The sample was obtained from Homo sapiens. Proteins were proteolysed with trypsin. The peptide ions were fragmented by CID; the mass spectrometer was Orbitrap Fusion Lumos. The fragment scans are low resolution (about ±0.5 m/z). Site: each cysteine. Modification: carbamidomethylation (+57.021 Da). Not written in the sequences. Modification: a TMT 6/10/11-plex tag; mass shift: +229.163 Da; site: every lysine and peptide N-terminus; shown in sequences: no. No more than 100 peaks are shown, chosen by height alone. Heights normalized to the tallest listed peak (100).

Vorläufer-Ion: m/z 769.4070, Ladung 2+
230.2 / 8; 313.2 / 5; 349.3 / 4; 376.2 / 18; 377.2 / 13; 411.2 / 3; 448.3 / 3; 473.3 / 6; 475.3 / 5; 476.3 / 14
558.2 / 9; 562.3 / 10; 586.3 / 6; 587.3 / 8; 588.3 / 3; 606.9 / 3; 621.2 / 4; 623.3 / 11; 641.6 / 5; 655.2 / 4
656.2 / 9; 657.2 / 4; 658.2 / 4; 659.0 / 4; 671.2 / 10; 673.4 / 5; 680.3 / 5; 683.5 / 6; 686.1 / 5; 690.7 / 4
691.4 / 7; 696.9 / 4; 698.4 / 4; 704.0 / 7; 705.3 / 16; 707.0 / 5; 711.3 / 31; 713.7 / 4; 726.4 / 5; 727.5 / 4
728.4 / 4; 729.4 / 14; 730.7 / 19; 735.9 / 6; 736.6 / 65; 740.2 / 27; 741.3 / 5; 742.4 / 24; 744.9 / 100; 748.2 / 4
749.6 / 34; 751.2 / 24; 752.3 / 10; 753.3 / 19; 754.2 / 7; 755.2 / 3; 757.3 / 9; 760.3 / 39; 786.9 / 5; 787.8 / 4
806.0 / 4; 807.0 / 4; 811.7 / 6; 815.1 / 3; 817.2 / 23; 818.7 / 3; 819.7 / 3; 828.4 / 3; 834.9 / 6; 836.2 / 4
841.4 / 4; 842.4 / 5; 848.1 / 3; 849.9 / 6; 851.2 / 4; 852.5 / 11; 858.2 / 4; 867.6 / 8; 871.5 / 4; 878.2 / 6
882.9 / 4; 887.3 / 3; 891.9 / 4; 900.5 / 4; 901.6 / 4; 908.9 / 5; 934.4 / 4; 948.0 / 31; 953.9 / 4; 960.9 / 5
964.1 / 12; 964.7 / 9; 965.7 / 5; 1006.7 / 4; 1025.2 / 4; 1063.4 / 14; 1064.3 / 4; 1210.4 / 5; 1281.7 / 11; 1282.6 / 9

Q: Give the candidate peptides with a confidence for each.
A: FVFGS(ph)ESVK [very high, 98%]

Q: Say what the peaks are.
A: 349.3 [a1]; 376.2 [y1]; 377.2 [b1]; 448.3 [a2]; 475.3 [y2]; 476.3 [b2]; 562.3 [y3]; 623.3 [b3]; 673.4 [y4-H2O]; 680.3 [b4]; 691.4 [y4]; 760.3 [p-H2O 2+]; 841.4 [y5-NH3]; 1063.4 [b7]; 1064.3 [b7 13C]

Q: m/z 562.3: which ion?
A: It is y3 at m/z 562.3: the last 3 residues (SVK), charge 1+.

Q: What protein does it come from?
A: RANBP2-like and GRIP domain-containing protein 1 (RGPD1, P0DJD0), residues 1523 to 1531 (other genes whose proteins hold it: 4).

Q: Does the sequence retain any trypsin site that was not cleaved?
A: Zero.

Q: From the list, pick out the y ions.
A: y1, y2, y3 and y4.